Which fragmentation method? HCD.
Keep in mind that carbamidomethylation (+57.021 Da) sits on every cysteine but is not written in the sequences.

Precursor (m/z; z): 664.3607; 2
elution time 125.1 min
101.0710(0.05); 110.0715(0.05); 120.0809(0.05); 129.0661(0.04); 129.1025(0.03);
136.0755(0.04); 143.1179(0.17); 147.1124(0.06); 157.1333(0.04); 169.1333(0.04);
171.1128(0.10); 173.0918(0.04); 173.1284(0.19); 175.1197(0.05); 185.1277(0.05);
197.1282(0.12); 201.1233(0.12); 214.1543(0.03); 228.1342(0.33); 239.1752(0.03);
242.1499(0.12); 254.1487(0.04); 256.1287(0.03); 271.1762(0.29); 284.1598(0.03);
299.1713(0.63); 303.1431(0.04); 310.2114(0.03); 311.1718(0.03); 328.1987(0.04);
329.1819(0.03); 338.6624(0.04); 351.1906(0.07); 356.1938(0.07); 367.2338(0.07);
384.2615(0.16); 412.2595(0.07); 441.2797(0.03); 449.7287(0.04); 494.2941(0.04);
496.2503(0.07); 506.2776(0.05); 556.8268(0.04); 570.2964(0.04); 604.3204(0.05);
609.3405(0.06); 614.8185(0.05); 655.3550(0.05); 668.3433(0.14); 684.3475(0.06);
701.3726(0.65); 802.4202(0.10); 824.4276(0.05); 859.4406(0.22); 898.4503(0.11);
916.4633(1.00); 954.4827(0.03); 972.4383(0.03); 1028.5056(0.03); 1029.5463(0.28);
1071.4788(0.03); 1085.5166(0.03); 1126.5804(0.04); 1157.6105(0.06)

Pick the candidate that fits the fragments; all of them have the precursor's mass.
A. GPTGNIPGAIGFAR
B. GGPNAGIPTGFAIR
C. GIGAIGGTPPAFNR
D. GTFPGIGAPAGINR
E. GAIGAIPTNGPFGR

Candidate C: GIGAIGGTPPAFNR. The number of matched b and y ions is 2 for A, 1 for B, 12 for C, 2 for D and 5 for E.

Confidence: 99%
Fragment ions: 101.0710 internal-GA-28 | 120.0809 imm F | 129.0661 internal-GA | 143.1179 a2 | 157.1333 internal-AI-28 | 171.1128 b2 | 175.1197 y1 | 185.1277 internal-AI | 228.1342 b3 | 242.1499 internal-IGA | 256.1287 internal-GTP | 271.1762 a4 | 299.1713 b4 | 329.1819 internal-IGGT | 384.2615 a5 | 412.2595 b5 | 449.7287 y9-18^2+ | 506.2776 y10-18^2+ | 570.2964 y12-18^2+ | 604.3204 y5 | 609.3405 b8-18 | 655.3550 parent-18^2+ | 684.3475 y6-17 | 701.3726 y6 | 802.4202 y7 | 859.4406 y8 | 898.4503 y9-18 | 916.4633 y9 | 1029.5463 y10 | 1157.6105 y12